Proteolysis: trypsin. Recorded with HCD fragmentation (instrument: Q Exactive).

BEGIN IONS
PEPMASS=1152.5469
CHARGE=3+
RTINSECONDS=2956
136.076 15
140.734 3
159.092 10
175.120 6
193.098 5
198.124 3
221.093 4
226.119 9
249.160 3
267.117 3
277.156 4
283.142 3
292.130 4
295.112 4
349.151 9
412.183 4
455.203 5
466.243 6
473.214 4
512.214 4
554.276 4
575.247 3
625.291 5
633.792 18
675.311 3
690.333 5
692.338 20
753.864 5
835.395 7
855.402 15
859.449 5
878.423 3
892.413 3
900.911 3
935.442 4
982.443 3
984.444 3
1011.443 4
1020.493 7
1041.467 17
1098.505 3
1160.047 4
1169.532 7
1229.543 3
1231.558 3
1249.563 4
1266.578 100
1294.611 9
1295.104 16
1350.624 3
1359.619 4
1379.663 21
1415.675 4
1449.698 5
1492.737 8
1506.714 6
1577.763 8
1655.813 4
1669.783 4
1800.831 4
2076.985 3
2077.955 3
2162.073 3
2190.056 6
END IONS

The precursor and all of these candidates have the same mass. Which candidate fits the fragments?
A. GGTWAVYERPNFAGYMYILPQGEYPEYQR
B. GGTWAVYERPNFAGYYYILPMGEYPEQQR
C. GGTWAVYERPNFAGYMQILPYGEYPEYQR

Chosen: A (GGTWAVYERPNFAGYMYILPQGEYPEYQR). Matched ions (b and y): 25 for A, 10 for B and 17 for C.

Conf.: confident
Annotated peaks: 136.08 Y immonium, 159.09 W immonium, 175.12 y1, 193.10 internal GY-CO, 198.12 internal PQ-CO, 221.09 internal GY, 226.12 internal PQ, 249.16 internal YI-CO, 267.12 internal YM-CO, 277.16 internal YI, 283.14 internal PQG, 292.13 internal YQ, 295.11 internal YM, 412.18 internal PQGE, 455.20 b5-H2O, 466.24 y3, 473.21 b5, 554.28 b6-H2O, 575.25 internal PQGEY, 633.79 y10 2+, 675.31 y5-NH3, 690.33 y11 2+, 692.34 y5, 753.86 b14 2+, 835.40 b15 2+, 855.40 y6, 900.91 b16 2+, 982.44 b17 2+, 984.44 y7, 1020.49 b9, 1041.47 y8, 1169.53 y9, 1249.56 y10-NH3, 1266.58 y10, 1379.66 y11, 1449.70 b13, 1492.74 y12, 1506.71 b14, 1655.81 y13, 1669.78 b15, 1800.83 b16, 2076.99 b18, 2162.07 a19, 2190.06 b19